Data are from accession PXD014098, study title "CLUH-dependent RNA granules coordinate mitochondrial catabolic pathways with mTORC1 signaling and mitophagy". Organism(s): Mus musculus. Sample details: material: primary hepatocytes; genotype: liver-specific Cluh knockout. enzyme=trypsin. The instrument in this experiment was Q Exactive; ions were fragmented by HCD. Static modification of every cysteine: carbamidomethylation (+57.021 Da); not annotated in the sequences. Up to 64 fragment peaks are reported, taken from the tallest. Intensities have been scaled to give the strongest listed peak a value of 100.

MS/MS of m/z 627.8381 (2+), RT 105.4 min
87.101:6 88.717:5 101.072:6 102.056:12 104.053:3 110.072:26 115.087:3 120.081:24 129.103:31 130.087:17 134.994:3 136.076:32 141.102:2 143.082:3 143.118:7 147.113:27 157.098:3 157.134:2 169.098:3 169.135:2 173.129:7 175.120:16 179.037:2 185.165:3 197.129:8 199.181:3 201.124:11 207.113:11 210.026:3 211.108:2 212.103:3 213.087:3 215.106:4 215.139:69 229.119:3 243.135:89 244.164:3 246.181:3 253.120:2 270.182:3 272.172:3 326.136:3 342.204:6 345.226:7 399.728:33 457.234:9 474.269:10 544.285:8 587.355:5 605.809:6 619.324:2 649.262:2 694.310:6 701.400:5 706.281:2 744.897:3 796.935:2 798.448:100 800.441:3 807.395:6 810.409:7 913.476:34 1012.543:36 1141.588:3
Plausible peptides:
  LEVDPNIQ[Deamidated]AVR (almost certain)
Chemical formula: C54H91N15O19
Error: +0.1 ppm
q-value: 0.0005
Protein match: Keratin, type II cytoskeletal 8 (Krt8, P11679)
Residues: 84-94
Species: Mus musculus
Neutral mass: 1253.662 Da
Annotated peaks: 102.056 -> E immonium; 175.120 -> y1; 201.124 -> internal-EV-CO; 211.108 -> internal-EV-H2O; 212.103 -> internal-PN; 213.087 -> internal-DP; 215.139 -> a2; 229.119 -> internal-EV; 243.135 -> b2; 342.204 -> b3; 345.226 -> y3; 399.728 -> y7 2+; 457.234 -> b4; 474.269 -> y4; 587.355 -> y5; 619.324 -> parent-NH3 2+; 701.400 -> y6; 798.448 -> y7; 913.476 -> y8; 1012.543 -> y9; 1141.588 -> y10